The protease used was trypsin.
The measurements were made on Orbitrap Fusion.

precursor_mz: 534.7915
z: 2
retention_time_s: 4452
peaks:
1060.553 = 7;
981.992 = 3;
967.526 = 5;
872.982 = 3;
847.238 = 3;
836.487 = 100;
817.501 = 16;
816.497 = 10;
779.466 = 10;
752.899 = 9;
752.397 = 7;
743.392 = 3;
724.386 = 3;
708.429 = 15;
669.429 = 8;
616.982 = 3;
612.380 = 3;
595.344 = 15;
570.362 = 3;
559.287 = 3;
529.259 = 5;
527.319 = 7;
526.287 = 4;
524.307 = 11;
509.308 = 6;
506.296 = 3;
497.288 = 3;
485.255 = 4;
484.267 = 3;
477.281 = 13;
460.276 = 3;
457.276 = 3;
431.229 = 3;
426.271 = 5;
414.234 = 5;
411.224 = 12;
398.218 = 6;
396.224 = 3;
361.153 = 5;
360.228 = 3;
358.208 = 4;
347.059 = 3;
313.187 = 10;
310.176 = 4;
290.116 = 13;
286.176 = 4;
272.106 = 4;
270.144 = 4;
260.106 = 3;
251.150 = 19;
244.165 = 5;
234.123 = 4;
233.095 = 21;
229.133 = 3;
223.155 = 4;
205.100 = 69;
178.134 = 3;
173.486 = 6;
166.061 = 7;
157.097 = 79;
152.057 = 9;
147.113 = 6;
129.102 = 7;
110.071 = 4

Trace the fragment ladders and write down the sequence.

At charge 2+, a precursor m/z of 534.7915 gives a neutral mass of 1067.568 Da.

y series, read from the C-terminus, starting from water plus a proton (19.018):
y1 147.113: +128.095 = K
y2 310.176: +163.063 = Y
y3 411.224: +101.048 = T
y4 524.307: +113.083 = L/I
y5 595.344: +71.037 = A
y6 708.429: +113.085 = L/I
y7 779.466: +71.037 = A
y8 836.487: +57.021 = G
y9 967.526: +131.039 = M
Subtracting the last y ion from MH+: 101.05 = T

We read the b series from the N-terminus, starting from a proton (1.007):
b2 233.095: +232.088 = a gap that may be M + T (this step gives no order)
b3 290.116: +57.021 = G
b4 361.153: +71.037 = A

We match the spectrum to TMGALALTYK, calculated mass 1067.569 Da. Caveat: nothing in these steps tells L from I.

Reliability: near certain, 99%
What each peak is:
y(1) +K 147.113
y(2) +Y 310.176
y(3) +T 411.224
y(4) +L 524.307
y(5) +A 595.344
y(6) +L 708.429
y(7) +A 779.466
y(8) +G 836.487
y(9) +M 967.526
y(9)++ 484.267
b(2) +TM 233.095
b(3) +G 290.116
b(4) +A 361.153
y(1)-H2O 129.102
y(4)-H2O 506.296
b(3)-H2O 272.106
a(2) 205.100
int MGA 260.106
int ALT 286.176
int GALA 313.187
Likely also present: LHFVLVNPK, 2+, precursor 533.83. Ions: y(2) 244.165, b(2) 251.150, y(3) 358.208, b(3) 398.218, y(4) 457.276, b(4) 497.288, y(5) 570.362, y(6) 669.429, y(7) 816.497